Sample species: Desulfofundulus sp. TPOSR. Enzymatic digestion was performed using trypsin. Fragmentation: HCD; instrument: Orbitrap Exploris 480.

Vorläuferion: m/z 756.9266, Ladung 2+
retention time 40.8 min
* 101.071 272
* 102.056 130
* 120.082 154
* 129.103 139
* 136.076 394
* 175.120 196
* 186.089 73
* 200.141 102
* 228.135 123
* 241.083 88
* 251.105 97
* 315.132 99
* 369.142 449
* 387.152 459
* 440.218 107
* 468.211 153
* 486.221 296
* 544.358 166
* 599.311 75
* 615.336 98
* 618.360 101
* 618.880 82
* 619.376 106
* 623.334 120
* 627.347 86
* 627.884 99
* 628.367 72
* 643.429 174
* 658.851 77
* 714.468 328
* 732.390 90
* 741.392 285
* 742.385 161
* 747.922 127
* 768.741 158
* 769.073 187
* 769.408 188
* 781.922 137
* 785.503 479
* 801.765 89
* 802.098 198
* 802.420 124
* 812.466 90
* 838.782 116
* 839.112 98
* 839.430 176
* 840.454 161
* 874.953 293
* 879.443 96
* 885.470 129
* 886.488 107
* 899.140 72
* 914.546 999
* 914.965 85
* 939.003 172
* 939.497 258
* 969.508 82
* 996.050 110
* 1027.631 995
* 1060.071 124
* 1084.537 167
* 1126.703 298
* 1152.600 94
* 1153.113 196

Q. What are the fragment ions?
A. y1 +R = 175.120; y5 = 544.358; y6 +V = 643.429; y7 +A = 714.468; y8 +A = 785.503; y9 +E = 914.546; y10 +I = 1027.631; y11 +V = 1126.703; y12²⁺ +Q = 627.884; b3 +EEQ = 387.152; b4 +V = 486.221; b5 +I = 599.311; y12-H2O²⁺ = 618.880; y12-NH3²⁺ = 619.376; b2-H2O = 241.083; b3-H2O = 369.142; b4-H2O = 468.211; a1 = 102.056; prec-H2O²⁺ = 747.922; int(QV-CO) = 200.141; int(QV) = 228.135; imm Q = 101.071

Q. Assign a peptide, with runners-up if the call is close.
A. EEQVIEAAVAAVKR [99%]